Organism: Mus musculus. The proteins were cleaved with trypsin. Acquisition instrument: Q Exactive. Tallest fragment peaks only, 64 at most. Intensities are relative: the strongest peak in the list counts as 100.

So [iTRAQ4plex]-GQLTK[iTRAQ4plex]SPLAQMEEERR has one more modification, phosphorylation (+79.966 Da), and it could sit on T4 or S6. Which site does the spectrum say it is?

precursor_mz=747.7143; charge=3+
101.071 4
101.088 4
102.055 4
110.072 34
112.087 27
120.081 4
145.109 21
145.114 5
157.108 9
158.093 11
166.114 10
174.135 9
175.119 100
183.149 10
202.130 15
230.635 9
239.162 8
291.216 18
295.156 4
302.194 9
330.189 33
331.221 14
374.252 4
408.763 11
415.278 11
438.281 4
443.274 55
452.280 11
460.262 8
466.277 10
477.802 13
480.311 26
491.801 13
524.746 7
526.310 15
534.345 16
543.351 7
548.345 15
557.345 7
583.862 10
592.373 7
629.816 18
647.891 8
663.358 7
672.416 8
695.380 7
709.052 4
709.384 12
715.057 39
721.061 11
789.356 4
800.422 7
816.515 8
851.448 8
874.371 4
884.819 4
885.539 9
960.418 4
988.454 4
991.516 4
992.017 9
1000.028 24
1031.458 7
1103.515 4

Modification site S6, peptide [iTRAQ4plex]-GQLTK[iTRAQ4plex]S[Phospho]PLAQMEEERR. With the modification on S6 there is a fit to b5++ at 408.763 and b5 at 816.515; with it on T4 there is not.

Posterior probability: 99%
Peak annotations:
mz,ion
175.119,y1
331.221,y2
166.114,y2++
460.262,y3
230.635,y3++
295.156,y4++
524.746,y8++
629.816,y10++
202.130,b1
330.189,b2
443.274,b3
816.515,b5
408.763,b5++
157.108,y1-H2O
158.093,y1-NH3
960.418,y7-NH3
1031.458,y8-NH3
800.422,y12-H3PO4++
526.310,b4-H2O
885.539,b6-H3PO4
491.801,b7-H3PO4++
548.345,b8-H3PO4++
583.862,b9-H3PO4++
647.891,b10-H3PO4++
174.135,a1
302.194,a2
415.278,a3
715.057,p-H3PO4+++
374.252,int(TK[iTRAQ4plex])
101.071,imm Q
102.055,imm E
112.087,imm R-NH3
145.109,intact tag